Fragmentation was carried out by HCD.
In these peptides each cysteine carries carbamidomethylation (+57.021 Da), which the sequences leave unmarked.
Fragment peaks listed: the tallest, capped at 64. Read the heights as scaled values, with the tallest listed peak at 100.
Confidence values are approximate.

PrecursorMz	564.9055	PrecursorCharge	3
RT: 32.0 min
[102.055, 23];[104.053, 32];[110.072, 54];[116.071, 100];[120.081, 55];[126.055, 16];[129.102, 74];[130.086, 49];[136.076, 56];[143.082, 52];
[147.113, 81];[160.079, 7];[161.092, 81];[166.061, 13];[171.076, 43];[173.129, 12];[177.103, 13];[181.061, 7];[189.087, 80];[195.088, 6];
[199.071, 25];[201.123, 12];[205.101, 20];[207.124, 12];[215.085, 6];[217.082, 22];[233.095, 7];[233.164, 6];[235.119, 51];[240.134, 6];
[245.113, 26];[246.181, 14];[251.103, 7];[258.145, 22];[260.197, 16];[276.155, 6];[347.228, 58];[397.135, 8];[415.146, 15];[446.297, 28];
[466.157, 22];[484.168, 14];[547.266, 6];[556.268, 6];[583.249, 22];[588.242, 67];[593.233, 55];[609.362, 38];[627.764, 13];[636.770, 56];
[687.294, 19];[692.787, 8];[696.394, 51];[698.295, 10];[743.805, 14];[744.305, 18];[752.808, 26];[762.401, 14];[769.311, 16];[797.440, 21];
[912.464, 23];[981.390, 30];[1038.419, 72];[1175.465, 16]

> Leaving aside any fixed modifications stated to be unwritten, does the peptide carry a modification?
No, none.

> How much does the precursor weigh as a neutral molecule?
With 1.00728 as the proton mass, (m/z − 1.00728) × 3 = 1691.695 Da.

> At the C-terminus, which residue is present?
K, that is, lysine.

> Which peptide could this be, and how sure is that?
STMTPHGPDADCFEK
Confidence: confident, 99%

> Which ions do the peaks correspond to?
mz,ion
102.055,Imm-E
104.053,Imm-M
110.072,Imm-H
120.081,Imm-F
129.102,y1-H2O
130.086,y1-NH3
147.113,y1
161.092,a2
171.076,b2-H2O
189.087,b2
195.088,int(HG)
205.101,int(TM-CO)
207.124,int(PH-CO)
215.085,int(TM-H2O)
233.095,int(TM)
235.119,int(PH)
258.145,y2-H2O
276.155,y2
583.249,y4
588.242,y10²⁺
627.764,y11-H2O²⁺
636.770,y11²⁺
687.294,y12²⁺
743.805,y13-H2O²⁺
744.305,y13-NH3²⁺
752.808,y13²⁺
769.311,y6
981.390,y8
1038.419,y9
1175.465,y10